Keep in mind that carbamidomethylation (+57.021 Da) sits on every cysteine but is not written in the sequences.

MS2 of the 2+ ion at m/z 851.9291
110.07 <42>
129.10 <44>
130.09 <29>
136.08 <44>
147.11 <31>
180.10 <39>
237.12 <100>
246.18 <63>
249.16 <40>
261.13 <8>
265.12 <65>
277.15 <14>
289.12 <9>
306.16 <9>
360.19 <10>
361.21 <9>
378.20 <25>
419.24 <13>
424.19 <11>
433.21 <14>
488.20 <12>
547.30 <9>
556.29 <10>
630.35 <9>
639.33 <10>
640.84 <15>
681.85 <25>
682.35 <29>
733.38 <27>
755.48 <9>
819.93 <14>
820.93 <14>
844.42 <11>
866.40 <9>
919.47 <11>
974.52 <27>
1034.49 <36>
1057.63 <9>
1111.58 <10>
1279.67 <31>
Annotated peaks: 147.11 is y1 +K; 246.18 is y2 +V; 361.21 is y3 +D; 733.38 is y7; 974.52 is y9 +LQ; 1111.58 is y10 +H; 556.29 is y10^2; 1279.67 is y12 +PA; 277.15 is b2 +YI; 424.19 is b3 +M(ox); 129.10 is y1-H2O; 130.09 is y1-NH3; 844.42 is y8-NH3; 360.19 is b3-CH4SO; 249.16 is a2; 819.93 is parent-CH4SO^2; 261.13 is internal-IM(ox); 306.16 is internal-PAH; 419.24 is internal-PAHL; 547.30 is internal-PAHLQ; 110.07 is imm. H; 136.08 is imm. Y
Match: YIM(ox)PAHLQTGVDDVK
Probability: 99%
Calculated mass: 1701.8396 Da; Matched intensity: 54%; Backbone bonds with an ion: 8 of 14; Observed mass: 1701.844 Da

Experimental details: The material is from Homo sapiens. How were the ions fragmented? By HCD.